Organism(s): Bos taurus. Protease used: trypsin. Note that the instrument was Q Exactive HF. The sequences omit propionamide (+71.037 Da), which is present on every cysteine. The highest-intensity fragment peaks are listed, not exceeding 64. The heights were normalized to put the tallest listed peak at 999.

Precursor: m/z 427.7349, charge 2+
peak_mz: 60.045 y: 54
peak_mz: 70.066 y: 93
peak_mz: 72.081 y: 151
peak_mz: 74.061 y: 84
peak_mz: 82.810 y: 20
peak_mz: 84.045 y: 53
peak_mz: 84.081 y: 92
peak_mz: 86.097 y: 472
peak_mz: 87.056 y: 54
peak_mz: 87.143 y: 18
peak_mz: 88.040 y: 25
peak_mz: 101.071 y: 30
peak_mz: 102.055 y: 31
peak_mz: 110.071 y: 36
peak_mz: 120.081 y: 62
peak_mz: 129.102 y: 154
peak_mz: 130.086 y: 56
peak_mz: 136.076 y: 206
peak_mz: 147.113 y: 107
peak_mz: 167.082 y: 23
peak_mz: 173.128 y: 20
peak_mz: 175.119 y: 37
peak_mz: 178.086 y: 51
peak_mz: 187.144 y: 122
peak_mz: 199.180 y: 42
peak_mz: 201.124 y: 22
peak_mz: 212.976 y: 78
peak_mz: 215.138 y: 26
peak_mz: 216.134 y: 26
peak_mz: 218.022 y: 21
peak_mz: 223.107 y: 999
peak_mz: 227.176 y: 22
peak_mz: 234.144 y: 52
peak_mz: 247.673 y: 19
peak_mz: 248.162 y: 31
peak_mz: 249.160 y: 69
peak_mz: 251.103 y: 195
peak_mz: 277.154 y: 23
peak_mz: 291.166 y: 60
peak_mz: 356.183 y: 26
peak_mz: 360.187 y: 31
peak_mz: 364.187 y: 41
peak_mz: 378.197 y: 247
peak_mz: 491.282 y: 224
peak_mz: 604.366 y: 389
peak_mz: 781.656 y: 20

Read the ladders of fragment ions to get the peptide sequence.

The precursor m/z of 427.7349 at charge 2+ translates to a neutral mass of 853.455 Da.

y series | from C-terminus | start H2O + H+ (19.018):
y1 147.113: +128.095 = K
y2 234.144: +87.031 = S
y3 291.166: +57.022 = G
y4 378.197: +87.031 = S
y5 491.282: +113.085 = L/I
y6 604.366: +113.084 = L/I
Step from the last y ion to MH+: 250.10 = a gap (could be S + Y, in either order)

In the b series, reading runs from the N-terminus and begins at a proton (1.007):
b2 251.103: +250.096 = a gap (could be S + Y, in either order)
b3 364.187: +113.084 = L/I

Putting the steps together: <250.096>LLSGSK. This is not a full sequence. I and L are not distinguished.

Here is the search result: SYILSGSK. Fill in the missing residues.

- SY: calculated 250.095, observed 250.096
Peptide mass: 853.455 Da (calculated).

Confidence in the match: almost certain
Explained peaks: 223.107: a2, 86.097: imm(L/I), 604.366: y6, 378.197: y4, 491.282: y5, 136.076: imm(Y), 251.103: b2, 129.102: y1-18, 147.113: y1, 84.081: imm(K-17), 249.160: int YI-28, 291.166: y3, 130.086: y1-17, 60.045: a1, 234.144: y2, 199.180: int IL-28, 364.187: b3, 360.187: y4-18, 216.134: y2-18, 277.154: int YI, 227.176: int IL, 201.124: int LS, 173.128: int LS-28